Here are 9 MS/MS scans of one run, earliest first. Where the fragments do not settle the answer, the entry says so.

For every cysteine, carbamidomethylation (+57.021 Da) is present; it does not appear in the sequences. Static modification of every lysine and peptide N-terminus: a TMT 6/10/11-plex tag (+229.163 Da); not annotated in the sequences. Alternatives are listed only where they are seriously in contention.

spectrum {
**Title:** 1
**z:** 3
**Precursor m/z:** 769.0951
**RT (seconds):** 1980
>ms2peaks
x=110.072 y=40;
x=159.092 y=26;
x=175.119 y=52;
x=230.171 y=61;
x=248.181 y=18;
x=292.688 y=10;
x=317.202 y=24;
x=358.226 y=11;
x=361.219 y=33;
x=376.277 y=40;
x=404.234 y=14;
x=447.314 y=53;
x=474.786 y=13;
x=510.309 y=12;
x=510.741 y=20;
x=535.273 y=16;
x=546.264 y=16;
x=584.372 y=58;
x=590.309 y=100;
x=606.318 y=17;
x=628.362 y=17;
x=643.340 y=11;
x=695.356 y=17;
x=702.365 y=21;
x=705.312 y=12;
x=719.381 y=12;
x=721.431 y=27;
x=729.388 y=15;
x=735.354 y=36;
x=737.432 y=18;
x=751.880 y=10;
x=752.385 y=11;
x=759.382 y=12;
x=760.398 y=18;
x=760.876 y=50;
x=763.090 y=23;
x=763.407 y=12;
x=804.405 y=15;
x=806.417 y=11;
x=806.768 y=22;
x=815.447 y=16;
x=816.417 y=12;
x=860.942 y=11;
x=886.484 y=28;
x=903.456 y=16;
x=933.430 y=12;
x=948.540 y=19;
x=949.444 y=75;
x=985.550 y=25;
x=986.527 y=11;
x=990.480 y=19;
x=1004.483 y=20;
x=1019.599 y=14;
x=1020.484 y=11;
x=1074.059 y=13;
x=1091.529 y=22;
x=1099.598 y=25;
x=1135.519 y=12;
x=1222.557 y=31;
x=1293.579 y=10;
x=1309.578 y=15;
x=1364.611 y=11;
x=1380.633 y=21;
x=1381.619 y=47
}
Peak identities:
110.072: Imm-H
159.092: Imm-W
230.171: cleaved tag
292.688: y3²⁺
358.226: b1
361.219: y4²⁺
376.277: y1
447.314: y2
474.786: y7²⁺
510.309: y8²⁺
584.372: y3
702.365: b4
721.431: y4
763.090: precursor-NH3³⁺
815.447: b5
860.942: b14²⁺
886.484: b6
985.550: b7
1019.599: y8
1099.598: b8
Potential peptides:
1. QQTDIAVNWAGGLHHAK with an M+1 precursor [99%]

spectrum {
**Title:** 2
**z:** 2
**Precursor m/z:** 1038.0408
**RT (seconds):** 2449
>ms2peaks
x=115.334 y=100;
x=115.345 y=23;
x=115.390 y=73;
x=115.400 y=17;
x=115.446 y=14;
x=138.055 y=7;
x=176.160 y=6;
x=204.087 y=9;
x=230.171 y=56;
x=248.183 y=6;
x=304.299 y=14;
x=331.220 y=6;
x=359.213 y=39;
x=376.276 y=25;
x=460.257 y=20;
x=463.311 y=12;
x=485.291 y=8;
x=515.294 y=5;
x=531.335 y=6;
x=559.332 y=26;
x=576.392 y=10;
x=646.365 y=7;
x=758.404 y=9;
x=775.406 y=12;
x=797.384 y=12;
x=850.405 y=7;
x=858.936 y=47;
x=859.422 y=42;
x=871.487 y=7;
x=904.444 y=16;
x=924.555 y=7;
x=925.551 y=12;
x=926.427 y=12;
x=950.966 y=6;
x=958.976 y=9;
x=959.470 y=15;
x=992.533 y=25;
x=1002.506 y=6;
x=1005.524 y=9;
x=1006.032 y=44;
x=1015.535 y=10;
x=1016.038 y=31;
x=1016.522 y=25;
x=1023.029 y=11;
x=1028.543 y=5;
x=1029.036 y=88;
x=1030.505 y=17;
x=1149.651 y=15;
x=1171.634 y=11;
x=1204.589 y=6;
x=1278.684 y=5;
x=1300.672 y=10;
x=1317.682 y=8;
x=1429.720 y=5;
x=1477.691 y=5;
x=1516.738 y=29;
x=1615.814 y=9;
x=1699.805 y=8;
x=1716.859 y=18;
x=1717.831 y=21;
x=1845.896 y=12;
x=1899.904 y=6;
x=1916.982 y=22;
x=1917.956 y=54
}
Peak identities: none made
Potential peptides: none found

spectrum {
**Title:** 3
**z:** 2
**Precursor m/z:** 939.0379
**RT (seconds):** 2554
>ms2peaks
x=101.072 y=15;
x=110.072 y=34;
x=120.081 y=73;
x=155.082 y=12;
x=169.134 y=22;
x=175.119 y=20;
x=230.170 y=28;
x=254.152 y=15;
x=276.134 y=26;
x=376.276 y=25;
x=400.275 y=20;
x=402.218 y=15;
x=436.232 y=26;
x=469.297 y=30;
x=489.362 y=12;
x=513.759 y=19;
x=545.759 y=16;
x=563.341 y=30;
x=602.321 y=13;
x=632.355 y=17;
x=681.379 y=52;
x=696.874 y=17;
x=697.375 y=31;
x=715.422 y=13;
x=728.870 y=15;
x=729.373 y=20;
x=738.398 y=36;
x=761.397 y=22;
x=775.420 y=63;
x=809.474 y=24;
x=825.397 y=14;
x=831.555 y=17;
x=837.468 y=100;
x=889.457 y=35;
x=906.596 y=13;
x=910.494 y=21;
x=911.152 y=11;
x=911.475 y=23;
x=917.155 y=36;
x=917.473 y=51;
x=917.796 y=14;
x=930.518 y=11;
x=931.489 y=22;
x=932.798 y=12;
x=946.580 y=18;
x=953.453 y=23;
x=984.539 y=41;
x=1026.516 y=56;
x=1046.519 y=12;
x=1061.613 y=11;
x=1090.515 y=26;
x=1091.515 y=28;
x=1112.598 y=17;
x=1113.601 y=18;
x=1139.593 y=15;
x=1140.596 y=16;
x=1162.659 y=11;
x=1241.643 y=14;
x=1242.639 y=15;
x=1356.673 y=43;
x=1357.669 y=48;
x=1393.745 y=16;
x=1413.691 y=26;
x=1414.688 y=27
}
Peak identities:
230.170: cleaved tag
376.276: y1
402.218: b2
489.362: y2
715.422: b5
831.555: y6
930.518: precursor-NH3²⁺
931.489: b7
946.580: y7
1046.519: b8
1061.613: y8
1162.659: y9
Potential peptides:
1. GDVTITN[Deamidated]DGATILK [85%]

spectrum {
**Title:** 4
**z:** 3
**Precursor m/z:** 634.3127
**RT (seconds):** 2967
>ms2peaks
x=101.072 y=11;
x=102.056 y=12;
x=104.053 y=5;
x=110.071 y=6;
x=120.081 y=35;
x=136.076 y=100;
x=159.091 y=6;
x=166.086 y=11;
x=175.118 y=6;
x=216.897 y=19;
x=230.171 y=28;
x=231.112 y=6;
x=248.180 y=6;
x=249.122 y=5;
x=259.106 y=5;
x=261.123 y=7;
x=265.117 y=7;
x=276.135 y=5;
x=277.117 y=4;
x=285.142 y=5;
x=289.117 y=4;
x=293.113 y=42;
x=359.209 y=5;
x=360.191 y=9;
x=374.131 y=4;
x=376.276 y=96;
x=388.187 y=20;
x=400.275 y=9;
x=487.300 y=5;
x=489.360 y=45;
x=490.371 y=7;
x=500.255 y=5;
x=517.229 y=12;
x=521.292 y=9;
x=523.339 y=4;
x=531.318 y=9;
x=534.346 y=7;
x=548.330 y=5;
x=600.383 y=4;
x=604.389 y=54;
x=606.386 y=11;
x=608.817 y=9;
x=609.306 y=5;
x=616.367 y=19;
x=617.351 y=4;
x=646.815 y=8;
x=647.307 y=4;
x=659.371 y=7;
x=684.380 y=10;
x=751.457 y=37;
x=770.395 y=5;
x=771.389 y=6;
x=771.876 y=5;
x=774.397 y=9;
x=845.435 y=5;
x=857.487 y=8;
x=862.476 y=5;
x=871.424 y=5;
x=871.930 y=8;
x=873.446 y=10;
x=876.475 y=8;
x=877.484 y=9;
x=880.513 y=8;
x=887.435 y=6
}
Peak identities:
101.072: Imm-Q
104.053: Imm-M
120.081: Imm-F
166.086: y1
230.171: cleaved tag
276.135: y2-H2O
277.117: y2-NH3
400.275: b2
531.318: b3
609.306: y5
659.371: b4
774.397: b5
845.435: b6
Potential peptides:
1. VAMQDATAQM[Oxidation]AMLQF [65%]

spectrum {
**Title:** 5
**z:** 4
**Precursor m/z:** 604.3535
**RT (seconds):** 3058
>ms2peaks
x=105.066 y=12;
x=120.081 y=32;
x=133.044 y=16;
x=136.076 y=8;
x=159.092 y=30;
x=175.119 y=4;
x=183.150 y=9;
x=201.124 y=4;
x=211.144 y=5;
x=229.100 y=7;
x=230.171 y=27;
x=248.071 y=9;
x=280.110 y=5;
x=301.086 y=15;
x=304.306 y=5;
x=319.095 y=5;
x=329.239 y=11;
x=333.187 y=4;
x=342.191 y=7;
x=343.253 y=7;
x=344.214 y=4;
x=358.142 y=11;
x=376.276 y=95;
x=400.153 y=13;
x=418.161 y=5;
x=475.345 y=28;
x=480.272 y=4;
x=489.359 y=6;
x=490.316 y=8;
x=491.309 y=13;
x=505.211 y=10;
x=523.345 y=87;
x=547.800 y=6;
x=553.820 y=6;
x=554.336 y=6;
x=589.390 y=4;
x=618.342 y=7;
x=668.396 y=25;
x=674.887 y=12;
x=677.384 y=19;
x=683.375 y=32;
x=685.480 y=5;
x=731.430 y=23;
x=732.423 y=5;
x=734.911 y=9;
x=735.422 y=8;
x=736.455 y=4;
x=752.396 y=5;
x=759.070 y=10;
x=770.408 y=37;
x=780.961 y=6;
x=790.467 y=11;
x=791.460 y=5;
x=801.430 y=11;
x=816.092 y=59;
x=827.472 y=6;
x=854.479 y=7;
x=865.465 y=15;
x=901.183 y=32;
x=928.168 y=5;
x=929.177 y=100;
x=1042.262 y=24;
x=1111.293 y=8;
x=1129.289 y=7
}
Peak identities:
159.092: Imm-W
230.171: cleaved tag
329.239: b1
376.276: y1
475.345: y2
480.272: y15⁴⁺
553.820: y8²⁺
618.342: y9²⁺
668.396: b5
674.887: y10²⁺
685.480: y4
731.430: y11²⁺
780.961: y12²⁺
854.479: b6
Potential peptides:
1. VPAGNWVLIEGVDQPIVK with a sodium ion in place of a proton (+21.982 Da) (unlocalised) [90%]

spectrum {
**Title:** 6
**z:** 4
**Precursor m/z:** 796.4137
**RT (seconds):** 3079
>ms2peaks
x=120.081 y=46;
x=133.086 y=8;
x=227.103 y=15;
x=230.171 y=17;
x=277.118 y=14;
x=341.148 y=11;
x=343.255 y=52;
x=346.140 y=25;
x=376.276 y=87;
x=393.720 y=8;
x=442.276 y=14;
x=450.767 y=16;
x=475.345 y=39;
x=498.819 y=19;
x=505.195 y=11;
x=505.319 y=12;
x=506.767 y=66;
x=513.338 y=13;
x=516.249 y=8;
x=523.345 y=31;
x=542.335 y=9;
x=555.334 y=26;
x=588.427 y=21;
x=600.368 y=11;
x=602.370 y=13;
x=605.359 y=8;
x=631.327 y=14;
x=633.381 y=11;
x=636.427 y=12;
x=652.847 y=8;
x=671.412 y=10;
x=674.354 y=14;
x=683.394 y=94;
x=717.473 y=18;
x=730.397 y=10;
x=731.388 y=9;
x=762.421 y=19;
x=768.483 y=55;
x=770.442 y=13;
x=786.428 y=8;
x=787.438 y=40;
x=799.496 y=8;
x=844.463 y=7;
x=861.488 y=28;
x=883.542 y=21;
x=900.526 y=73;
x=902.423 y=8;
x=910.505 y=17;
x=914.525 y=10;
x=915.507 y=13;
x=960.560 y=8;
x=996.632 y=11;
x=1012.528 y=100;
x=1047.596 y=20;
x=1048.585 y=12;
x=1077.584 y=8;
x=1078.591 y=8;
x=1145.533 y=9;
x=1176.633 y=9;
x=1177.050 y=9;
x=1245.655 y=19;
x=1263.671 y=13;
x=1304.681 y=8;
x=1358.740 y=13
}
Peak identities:
120.081: Imm-F
230.171: cleaved tag
376.276: y1
475.345: y2
588.427: y3
631.327: b4
717.473: y4
730.397: b5
910.505: y14²⁺
1145.533: b10
Potential peptides:
1. DATNVGDEGGFAPNILENSEALELVK and a sodium ion in place of a proton (+21.982 Da), position not fixed by the fragments [40%]

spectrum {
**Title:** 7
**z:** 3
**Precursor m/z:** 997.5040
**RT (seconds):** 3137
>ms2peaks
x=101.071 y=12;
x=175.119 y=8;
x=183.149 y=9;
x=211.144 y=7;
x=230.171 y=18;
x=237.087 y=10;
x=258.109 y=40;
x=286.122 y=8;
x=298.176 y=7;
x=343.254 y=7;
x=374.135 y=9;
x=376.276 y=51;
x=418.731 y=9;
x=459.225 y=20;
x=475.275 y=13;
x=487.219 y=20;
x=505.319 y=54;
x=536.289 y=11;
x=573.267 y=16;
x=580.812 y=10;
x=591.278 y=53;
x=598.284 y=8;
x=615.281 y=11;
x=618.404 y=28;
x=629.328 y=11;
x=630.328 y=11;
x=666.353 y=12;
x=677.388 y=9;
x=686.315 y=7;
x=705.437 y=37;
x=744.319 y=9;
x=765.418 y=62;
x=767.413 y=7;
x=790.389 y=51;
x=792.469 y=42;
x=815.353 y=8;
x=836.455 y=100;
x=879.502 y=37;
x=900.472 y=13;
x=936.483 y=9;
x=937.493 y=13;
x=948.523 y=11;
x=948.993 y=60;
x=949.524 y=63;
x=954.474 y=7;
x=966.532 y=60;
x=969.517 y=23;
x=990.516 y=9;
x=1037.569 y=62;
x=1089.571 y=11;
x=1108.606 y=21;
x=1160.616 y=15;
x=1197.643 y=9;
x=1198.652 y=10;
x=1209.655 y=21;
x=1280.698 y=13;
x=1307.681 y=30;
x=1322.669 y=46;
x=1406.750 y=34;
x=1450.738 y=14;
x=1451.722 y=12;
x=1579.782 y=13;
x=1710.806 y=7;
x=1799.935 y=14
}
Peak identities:
101.071: Imm-Q
230.171: cleaved tag
258.109: int. EQ
343.254: b1
374.135: int. D[Dehydrated]FE
376.276: y1
487.219: int. LD[Dehydrated]FE
505.319: y2
618.404: y3
666.353: b3
705.437: y4
765.418: b4
792.469: y5
836.455: b5
879.502: y6
948.523: y7-H2O
966.532: y7
1037.569: y8
1108.606: y9
1209.655: y10
1280.698: y11
1322.669: b9
1450.738: b10
1579.782: b11
1710.806: b12
Potential peptides:
1. LCYVALD[Dehydrated]FEQEMATAASSSSLEK [45%]
2. LCYVALDFE[Dehydrated]QEMATAASSSSLEK [40%]
Localization is not certain.

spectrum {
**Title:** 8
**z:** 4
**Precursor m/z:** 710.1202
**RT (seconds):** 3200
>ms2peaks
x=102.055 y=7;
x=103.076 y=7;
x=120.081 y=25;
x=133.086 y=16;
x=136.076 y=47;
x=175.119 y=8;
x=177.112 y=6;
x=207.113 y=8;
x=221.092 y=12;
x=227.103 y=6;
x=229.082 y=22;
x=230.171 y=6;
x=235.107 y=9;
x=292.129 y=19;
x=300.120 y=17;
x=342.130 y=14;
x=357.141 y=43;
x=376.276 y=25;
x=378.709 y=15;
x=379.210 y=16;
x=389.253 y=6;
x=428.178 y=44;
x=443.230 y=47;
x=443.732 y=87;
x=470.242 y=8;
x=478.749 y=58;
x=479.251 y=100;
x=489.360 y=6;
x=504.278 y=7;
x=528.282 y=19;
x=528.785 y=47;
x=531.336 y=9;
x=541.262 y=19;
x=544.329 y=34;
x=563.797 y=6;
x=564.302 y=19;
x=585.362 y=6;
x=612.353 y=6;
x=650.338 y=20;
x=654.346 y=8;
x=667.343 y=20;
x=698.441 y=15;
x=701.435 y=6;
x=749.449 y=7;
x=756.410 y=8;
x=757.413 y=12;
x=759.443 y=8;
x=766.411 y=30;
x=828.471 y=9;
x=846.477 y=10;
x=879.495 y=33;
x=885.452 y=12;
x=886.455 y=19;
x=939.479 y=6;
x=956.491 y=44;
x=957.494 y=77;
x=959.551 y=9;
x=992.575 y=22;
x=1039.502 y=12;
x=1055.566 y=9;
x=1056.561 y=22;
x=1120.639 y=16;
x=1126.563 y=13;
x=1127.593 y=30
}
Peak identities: none made
Potential peptides: unknown

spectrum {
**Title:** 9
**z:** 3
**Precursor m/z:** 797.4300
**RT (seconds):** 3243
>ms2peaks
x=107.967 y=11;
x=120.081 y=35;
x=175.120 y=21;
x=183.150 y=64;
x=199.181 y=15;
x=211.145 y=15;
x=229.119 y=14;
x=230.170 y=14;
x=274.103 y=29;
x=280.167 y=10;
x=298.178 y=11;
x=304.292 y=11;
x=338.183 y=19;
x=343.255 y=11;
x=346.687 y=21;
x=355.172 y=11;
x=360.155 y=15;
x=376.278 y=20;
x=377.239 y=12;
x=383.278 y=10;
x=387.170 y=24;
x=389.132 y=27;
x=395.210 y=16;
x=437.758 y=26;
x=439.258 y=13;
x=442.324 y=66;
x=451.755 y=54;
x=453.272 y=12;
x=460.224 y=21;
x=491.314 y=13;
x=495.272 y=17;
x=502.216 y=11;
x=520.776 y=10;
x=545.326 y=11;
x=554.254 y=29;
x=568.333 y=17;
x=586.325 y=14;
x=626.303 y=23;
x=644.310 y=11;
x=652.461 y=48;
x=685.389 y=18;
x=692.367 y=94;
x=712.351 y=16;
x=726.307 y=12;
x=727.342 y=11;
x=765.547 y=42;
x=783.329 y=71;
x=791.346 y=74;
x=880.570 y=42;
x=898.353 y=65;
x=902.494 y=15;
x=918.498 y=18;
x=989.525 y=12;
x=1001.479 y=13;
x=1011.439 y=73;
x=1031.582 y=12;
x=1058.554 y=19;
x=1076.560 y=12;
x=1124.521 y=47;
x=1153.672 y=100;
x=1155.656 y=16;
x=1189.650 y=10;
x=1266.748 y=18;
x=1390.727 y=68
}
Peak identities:
175.120: y1
230.170: cleaved tag
274.103: int. DTG
338.183: y2
343.255: b1
389.132: int. DTGD
439.258: int. PLLD
442.324: b2
554.254: y4
652.461: b4
726.307: y6
765.547: b5
783.329: y7
880.570: b6
898.353: y8
1011.439: y9
1124.521: y10
1153.672: b9
1266.748: b10
Potential peptides:
1. LVPLLDTGDIIIDGGN[Deamidated]SEYR [95%]

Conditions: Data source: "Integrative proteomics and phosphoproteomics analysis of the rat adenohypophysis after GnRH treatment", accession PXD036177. The sample analysed here came from Rattus norvegicus. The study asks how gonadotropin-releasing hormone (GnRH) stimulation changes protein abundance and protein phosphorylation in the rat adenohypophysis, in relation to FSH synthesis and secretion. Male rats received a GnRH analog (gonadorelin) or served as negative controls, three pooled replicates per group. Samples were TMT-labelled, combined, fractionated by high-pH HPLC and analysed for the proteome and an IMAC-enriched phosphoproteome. Sample conditions: material: adenohypophysis; multiplexed conditions: negative control and GnRH (gonadorelin) treated. Protein cleavage by trypsin. Spectra were acquired by HCD fragmentation; the instrument was Q Exactive HF.